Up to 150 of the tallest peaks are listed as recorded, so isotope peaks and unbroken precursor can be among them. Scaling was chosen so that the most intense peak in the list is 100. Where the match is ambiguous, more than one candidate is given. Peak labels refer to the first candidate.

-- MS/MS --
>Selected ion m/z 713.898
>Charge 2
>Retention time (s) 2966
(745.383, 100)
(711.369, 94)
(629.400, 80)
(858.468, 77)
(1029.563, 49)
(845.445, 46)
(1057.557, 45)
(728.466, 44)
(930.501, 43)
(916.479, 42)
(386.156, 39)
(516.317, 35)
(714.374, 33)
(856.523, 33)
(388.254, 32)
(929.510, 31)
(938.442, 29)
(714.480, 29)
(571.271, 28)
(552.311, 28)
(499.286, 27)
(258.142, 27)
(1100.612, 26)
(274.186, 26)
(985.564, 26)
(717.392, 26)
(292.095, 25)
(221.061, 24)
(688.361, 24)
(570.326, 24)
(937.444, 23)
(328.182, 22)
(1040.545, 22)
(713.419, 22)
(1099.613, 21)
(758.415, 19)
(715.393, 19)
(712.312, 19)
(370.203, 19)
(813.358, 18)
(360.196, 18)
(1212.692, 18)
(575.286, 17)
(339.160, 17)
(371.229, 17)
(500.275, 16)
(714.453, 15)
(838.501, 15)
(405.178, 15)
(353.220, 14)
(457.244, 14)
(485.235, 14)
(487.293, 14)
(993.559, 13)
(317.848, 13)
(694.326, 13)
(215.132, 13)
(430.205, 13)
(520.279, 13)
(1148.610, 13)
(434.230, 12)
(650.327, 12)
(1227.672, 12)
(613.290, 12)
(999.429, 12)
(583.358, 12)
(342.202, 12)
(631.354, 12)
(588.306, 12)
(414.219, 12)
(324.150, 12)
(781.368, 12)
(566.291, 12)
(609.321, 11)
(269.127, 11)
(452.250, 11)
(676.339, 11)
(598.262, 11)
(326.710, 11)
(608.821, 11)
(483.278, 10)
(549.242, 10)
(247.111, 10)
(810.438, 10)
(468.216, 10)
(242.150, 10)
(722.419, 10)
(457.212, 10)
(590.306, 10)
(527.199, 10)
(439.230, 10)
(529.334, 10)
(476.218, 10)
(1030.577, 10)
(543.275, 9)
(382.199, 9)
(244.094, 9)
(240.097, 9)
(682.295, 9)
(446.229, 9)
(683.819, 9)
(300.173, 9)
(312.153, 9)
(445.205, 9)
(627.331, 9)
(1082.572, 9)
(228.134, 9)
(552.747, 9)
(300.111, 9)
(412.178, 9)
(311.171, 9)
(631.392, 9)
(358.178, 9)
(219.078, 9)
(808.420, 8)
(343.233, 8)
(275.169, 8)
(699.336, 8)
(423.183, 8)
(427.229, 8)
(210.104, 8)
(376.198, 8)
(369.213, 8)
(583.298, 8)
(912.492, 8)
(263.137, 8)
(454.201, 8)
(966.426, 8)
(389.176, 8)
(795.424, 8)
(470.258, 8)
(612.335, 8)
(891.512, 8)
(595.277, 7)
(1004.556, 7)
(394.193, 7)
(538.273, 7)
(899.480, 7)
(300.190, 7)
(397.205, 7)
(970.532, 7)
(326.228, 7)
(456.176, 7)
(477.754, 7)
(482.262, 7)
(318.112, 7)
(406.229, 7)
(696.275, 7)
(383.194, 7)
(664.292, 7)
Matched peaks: 258.142 y2-NH3 | 275.169 y2 | 300.190 a3 | 328.182 b3 | 371.229 y3-NH3 | 388.254 y3 | 470.258 int. EQVL | 485.235 int. LNEQ | 499.286 y4-NH3 | 516.317 y4 | 543.275 a5 | 571.271 b5 | 629.400 y5 | 682.295 b6-NH3 | 699.336 b6 | 728.466 y6 | 781.368 b7-NH3 | 856.523 y7 | 985.564 y8 | 1082.572 y9-NH3 | 1099.613 y9 | 1100.612 y9+i | 1212.692 y10
First choice: DVLNEQVLQLQK
Assignment confidence: very strong
Elemental formula: C62H107N17O21
Calculated monoisotopic mass: 1425.7827 Da
Explained intensity: 21%
Bond coverage: 9 of 11
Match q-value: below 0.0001
Neutral mass: 1425.781 Da
Order taken from the database: D1-V2, Q11-K12
Probably mixed in: SLGIQAIGLEGDVR [z=2] - 274.186 y2 | 570.326 b6 | 688.361 y6 | 745.383 y7 | 858.468 y8 | 1057.557 y10 | 1227.672 y12

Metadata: Sample organism: Arabidopsis thaliana. Experimental condition: extract: IgG bead affinity purification, in-gel tryptic digest. Peptides were generated by digestion with trypsin. The measurements were made on maXis.